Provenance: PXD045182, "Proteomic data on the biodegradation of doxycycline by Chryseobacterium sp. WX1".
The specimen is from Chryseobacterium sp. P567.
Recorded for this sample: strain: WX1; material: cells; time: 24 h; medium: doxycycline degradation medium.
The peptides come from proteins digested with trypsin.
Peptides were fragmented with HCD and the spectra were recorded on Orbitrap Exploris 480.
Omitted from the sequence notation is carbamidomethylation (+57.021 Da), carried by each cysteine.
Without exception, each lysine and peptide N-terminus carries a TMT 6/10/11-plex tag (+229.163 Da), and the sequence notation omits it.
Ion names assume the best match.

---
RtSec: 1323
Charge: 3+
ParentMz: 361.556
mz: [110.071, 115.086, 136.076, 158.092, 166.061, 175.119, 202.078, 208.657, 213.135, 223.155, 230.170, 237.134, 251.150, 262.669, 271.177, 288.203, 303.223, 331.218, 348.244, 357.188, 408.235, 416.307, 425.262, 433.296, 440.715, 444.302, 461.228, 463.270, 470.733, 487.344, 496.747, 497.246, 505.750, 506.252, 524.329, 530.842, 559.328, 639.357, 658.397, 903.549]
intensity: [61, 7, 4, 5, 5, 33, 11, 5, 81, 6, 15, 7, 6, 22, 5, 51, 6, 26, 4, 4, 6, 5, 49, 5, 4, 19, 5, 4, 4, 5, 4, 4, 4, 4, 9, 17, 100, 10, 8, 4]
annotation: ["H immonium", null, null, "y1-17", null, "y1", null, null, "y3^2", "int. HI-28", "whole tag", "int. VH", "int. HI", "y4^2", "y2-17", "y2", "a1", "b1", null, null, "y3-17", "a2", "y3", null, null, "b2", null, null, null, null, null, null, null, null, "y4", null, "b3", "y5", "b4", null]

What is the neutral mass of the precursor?
In daltons, 1081.646, from (m/z − 1.00728) × 3.

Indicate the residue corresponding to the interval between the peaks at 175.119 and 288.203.
The difference is 113.084, which corresponds to leucine or isoleucine (L/I), residue mass 113.084.

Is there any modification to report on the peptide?
No, there is none to report.

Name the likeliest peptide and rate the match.
#1 TIDVHIR 99%

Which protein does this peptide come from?
Phosphate regulon transcriptional regulatory protein PhoB (AOB46_20710, A0A0N0ZUJ8, Chryseobacterium indologenes), residues 196 to 202 (other genes whose proteins hold it: 3).

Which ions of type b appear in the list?
b1, b2, b3 and b4.

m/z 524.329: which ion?
The peak at m/z 524.329 belongs to y4, i.e. the last 4 residues (VHIR), charge 1+.